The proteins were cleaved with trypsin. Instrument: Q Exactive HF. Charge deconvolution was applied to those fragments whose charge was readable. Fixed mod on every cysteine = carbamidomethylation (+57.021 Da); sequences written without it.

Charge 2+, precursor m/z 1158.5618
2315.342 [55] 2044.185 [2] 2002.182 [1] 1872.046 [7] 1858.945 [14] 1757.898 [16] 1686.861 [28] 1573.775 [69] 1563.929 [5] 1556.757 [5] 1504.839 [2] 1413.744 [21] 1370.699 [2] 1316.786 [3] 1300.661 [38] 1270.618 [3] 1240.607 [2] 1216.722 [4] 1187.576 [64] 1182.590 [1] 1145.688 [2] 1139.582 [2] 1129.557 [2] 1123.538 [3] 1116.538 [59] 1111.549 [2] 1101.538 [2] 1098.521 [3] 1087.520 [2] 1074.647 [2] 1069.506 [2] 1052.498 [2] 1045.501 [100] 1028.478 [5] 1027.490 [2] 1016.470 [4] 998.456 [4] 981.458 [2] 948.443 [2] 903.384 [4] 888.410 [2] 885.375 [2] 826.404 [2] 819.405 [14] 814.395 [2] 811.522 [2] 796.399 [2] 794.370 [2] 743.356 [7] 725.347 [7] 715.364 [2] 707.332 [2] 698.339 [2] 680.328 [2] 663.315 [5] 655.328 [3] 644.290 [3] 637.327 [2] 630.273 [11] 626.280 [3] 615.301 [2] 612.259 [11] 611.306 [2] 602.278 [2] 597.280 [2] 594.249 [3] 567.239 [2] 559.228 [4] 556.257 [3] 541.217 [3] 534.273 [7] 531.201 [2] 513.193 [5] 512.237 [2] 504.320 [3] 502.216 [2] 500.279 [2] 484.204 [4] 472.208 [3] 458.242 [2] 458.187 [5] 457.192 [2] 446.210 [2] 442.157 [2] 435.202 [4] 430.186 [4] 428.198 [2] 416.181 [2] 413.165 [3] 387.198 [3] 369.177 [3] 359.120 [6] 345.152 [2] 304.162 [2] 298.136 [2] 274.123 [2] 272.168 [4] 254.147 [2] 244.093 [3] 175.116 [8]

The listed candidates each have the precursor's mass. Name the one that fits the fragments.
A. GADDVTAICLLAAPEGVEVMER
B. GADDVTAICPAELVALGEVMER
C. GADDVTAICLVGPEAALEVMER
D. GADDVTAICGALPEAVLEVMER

Option A. Matched b and y ions by option: 24 for A, 17 for B, 19 for C and 17 for D.

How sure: very strong
Peaks accounted for:
y1 175.12
b3 244.09
internal-IC 274.12
y2 304.16
b4 359.12
internal-AAPE 369.18
y3 435.20
internal-TAIC 446.21
b5 458.19
internal-AICL 458.24
internal-PEGVE 512.24
y4 534.27
a7 602.28
internal-PEGVEV 611.31
b7-18 612.26
b7 630.27
y5 663.32
a8 715.36
b8-18 725.35
b8 743.36
y7 819.41
b9-18 885.38
b9 903.38
y8 948.44
b10-18 998.46
b10 1016.47
y9-18 1027.49
y9-17 1028.48
y9 1045.50
y10-18 1098.52
b11-18 1111.55
y10 1116.54
b11 1129.56
b12-18 1182.59
y11 1187.58
y12 1300.66
y13 1413.74
y14-17 1556.76
y14 1573.78
y15 1686.86
y16 1757.90
y17 1858.95